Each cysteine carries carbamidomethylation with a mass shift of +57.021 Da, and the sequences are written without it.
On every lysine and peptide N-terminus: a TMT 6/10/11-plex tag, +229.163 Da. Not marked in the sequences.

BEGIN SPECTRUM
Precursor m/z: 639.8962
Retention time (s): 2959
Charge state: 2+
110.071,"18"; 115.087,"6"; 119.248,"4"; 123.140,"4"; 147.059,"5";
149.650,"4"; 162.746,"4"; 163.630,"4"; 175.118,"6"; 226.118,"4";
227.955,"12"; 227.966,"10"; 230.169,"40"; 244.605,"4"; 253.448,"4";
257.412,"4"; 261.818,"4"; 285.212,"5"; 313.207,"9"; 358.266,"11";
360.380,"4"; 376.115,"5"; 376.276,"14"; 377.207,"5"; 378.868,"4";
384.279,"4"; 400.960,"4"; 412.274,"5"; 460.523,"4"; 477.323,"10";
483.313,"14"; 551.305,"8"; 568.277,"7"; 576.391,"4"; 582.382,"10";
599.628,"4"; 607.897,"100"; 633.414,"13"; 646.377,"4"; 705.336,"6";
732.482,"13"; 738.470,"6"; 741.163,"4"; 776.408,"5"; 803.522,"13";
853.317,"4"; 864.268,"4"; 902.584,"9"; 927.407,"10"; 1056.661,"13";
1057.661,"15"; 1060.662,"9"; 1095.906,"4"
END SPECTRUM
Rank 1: M[Oxidation]VAVGVTK
Conf.: secure, 99%
Formula: C51[13C]8H105N11[15N]2O15S | Share of listed intensity explained: 54% | Bond coverage: 7 of 7 | Observed mass: 1277.778 Da | Order not shown by the fragments: none
Annotated peaks:
230.169	whole tag
358.266	y1-H2O
376.276	y1
377.207	b1
412.274	b2-CH4SO
477.323	y2
483.313	b3-CH4SO
576.391	y3
582.382	b4-CH4SO
607.897	precursor-CH4SO^2
633.414	y4
646.377	b4
732.482	y5
738.470	b6-CH4SO
803.522	y6
902.584	y7

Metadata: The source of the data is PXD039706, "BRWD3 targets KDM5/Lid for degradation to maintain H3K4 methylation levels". The sample was taken from Drosophila melanogaster. Sample details: material: embryos; time: 18-24 h after egg laying; extract: anti-HA immunoprecipitation; mixed conditions: BRWD3-HA IP and Oregon-R control IP, 3 replicates each. For digestion, trypsin was used. Spectra from Orbitrap Fusion, fragmentation method HCD.